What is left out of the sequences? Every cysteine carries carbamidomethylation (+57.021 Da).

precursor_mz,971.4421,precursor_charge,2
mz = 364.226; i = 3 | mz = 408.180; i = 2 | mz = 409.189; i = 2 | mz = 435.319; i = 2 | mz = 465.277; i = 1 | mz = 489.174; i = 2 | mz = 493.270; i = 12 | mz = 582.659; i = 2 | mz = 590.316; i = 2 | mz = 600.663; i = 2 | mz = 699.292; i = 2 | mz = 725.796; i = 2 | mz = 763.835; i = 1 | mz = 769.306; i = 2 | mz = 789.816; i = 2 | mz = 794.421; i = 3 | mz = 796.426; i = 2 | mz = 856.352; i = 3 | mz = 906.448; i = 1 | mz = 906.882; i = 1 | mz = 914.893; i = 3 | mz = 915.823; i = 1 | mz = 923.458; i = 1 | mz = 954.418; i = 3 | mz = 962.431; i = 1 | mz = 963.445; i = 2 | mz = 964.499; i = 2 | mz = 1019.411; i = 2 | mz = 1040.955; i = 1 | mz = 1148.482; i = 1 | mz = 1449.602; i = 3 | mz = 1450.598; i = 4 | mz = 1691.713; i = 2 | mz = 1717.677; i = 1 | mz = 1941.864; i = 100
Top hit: LHLEPGFEYSYDCGVR
Probability: 90%
Formula: C87H124N22O27S; Calculated mass: 1940.8727 Da; Cleavages seen: 8 of 15; Protein: Zona pellucida sperm-binding protein 1 (Zp1, Q62005); Observed mass: 1940.870 Da
Peak labels: 364.23: b3, 465.28: a4, 493.27: b4, 590.32: b5, 789.82: y13++, 794.42: b7, 856.35: y7, 914.89: y15++, 923.46: b8, 962.43: precursor-H2O++, 1019.41: y8, 1148.48: y9, 1449.60: y12, 1450.60: y12 isotope, 1691.71: y14, 1941.86: precursor

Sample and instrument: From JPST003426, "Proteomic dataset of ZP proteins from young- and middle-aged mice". Sample organism: Mus musculus. Experimental condition: material: zona pellucida from MII oocytes. Enzymatic digestion was performed using trypsin.